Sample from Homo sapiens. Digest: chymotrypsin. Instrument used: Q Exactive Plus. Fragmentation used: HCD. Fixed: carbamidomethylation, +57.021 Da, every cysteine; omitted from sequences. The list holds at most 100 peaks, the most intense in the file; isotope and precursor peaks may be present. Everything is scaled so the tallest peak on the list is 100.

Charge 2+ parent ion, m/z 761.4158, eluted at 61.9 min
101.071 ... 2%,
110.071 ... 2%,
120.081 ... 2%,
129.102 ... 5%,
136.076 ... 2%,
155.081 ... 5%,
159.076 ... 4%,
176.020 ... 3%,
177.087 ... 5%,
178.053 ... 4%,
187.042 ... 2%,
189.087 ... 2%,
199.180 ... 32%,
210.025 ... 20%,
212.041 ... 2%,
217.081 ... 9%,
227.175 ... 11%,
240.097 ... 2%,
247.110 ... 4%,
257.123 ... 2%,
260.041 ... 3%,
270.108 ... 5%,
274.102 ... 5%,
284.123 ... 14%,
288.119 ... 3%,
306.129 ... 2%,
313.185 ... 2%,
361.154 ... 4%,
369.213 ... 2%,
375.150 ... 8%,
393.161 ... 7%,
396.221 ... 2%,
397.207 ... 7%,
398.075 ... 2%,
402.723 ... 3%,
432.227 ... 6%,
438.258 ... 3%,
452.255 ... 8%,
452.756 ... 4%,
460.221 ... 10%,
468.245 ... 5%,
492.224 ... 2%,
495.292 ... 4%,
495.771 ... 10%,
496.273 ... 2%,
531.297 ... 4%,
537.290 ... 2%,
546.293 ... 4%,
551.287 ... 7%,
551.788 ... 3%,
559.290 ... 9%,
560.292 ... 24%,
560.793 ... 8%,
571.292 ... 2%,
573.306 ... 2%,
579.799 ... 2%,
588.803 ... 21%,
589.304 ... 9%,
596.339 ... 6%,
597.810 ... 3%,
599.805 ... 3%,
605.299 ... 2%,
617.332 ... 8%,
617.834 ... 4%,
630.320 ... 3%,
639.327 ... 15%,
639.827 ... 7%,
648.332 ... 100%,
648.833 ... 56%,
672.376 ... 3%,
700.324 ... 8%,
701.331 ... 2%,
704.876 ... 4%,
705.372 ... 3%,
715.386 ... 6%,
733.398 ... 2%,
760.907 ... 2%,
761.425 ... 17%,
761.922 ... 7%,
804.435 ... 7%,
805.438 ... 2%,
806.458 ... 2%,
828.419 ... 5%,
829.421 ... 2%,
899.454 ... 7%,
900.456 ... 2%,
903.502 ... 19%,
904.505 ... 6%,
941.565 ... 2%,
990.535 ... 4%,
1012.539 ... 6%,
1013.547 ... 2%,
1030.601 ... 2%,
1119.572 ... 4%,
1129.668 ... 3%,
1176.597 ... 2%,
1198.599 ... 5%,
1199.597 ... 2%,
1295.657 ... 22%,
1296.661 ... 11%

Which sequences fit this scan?
#1 LLPGELAKHAVSEGT (firm)

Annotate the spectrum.
- y13(2+), 648.332
- y13(2+)+i, 648.833
- a2, 199.180
- y13, 1295.657
- y13-18(2+), 639.327
- int(PGE), 284.123
- y13+i, 1296.661
- b2, 227.175
- int(SE), 217.081
- y7, 700.324
- y4-18, 375.150
- y4, 393.161
- y13-18(2+)+i, 639.827
- int(LPGE), 397.207
- y9, 899.454
- int(PGELAK), 596.339
- y10, 1012.539
- y8, 828.419
- y2, 177.087
- int(PG), 155.081
- y12, 1198.599
- int(SEG), 274.102
- int(PGELA), 468.245
- y2-18, 159.076
- y14(2+), 704.876
- y14(2+)+i, 705.372
- b11, 1129.668
- y12(2+), 599.805
- y3-18, 288.119
- y3, 306.129
- imm. H, 110.071
- int(SE-28), 189.087
- y10+i, 1013.547
- y7+i, 701.331
- y8+i, 829.421
- y12+i, 1199.597
- y9+i, 900.456
- y11(2+), 571.292
- y5, 492.224
- b10, 1030.601

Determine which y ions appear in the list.
y2, y3, y4, y5, y7, y8, y9, y10, y11, y12, y13 and y14.

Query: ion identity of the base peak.
The peak at m/z 648.332 is the ion y13(2+), which here means the last 13 residues (PGELAKHAVSEGT), charge 2+.

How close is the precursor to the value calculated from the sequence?
The calculated value is m/z 761.4172, and the resulting error is -1.8 ppm.